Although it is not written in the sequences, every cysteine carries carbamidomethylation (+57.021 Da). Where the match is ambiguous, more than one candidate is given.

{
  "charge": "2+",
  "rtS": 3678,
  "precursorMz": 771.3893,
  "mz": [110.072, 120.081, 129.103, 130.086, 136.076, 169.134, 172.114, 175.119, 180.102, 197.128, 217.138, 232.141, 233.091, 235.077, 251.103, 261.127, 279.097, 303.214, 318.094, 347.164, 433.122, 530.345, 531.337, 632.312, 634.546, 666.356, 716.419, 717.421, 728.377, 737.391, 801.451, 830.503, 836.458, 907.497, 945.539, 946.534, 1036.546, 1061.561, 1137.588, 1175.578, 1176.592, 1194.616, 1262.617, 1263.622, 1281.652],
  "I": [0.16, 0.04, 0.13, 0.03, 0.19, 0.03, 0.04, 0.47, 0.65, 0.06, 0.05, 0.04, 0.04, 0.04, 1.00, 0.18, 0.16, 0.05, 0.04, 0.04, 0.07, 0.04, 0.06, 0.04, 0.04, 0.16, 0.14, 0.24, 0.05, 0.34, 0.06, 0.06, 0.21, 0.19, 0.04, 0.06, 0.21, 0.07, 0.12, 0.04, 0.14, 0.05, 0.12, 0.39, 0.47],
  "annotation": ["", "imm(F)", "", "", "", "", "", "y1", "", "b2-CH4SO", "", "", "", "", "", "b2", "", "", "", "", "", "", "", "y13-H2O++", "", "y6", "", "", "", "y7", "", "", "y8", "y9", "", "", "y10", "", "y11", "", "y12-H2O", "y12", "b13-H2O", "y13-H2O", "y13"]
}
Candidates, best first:
  LM(+15.99)SGTEAVASGLFSR (very high, 99%)
Modifications: oxidation on M2
Monoisotopic mass: 1540.7555 Da
Explained intensity: 47%
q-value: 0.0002
Measured neutral mass: 1540.764 Da
Residues whose order the peaks leave open: L1-M2, S10-S14

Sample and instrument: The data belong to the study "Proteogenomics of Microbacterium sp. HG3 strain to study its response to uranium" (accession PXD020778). Taxon: Microbacterium sp. Sample details: strain: HG3. Protein cleavage by trypsin. Acquisition instrument: Q Exactive HF.